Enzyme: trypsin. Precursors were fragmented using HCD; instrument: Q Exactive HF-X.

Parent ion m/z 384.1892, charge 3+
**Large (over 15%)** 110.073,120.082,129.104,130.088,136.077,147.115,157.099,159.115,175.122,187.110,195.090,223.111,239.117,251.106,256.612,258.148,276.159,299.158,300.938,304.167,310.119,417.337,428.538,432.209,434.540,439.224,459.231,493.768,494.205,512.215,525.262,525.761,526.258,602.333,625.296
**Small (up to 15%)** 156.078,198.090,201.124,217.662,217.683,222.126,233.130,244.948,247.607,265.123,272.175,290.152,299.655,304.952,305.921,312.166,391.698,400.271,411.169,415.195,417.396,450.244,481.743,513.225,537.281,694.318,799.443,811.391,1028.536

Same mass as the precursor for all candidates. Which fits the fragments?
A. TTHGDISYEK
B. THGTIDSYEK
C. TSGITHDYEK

Best fit: A
Matched b and y ions: 8 for A, 6 for B and 4 for C.

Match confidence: firm, 99%
Assignments:
* 110.073 = imm(H)
* 129.104 = y1-H2O
* 130.088 = y1-NH3
* 136.077 = imm(Y)
* 147.115 = y1
* 247.607 = b5-H2O²⁺
* 256.612 = b5²⁺
* 258.148 = y2-H2O
* 276.159 = y2
* 310.119 = internal HGD
* 312.166 = a3
* 411.169 = internal THGD
* 439.224 = y3
* 494.205 = b5-H2O
* 512.215 = b5
* 525.262 = y9²⁺
* 525.761 = y9²⁺ iso1
* 526.258 = y4
* 625.296 = b6
* 694.318 = b7-H2O
* 811.391 = y7